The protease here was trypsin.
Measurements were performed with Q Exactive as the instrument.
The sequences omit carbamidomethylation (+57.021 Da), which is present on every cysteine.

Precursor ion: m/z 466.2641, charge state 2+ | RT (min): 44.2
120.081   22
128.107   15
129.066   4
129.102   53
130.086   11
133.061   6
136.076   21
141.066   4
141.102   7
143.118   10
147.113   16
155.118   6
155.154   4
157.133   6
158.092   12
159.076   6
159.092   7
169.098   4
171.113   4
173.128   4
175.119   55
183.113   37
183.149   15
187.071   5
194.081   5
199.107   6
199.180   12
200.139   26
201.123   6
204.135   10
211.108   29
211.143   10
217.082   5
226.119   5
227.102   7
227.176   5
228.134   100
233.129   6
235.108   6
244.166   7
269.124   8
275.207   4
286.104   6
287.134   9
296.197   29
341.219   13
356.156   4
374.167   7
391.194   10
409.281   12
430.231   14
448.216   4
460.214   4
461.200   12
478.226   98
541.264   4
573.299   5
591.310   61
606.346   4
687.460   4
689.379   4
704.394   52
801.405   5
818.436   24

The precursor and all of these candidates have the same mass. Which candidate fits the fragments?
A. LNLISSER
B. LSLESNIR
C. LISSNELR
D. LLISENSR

A, peptide LNLISSER.

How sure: very strong, 99%
Annotation:
m/z 175.12: y1
m/z 391.19: y3
m/z 478.23: y4
m/z 591.31: y5
m/z 704.39: y6
m/z 818.44: y7
m/z 228.13: b2
m/z 341.22: b3
m/z 158.09: y1-NH3
m/z 287.13: y2-NH3
m/z 374.17: y3-NH3
m/z 460.21: y4-H2O
m/z 461.20: y4-NH3
m/z 573.30: y5-H2O
m/z 801.41: y7-NH3
m/z 211.11: b2-NH3
m/z 200.14: a2
m/z 173.13: IS-CO internal
m/z 183.11: IS-H2O internal
m/z 199.18: LI-CO internal
m/z 201.12: IS internal
m/z 217.08: SE internal
m/z 227.18: LI internal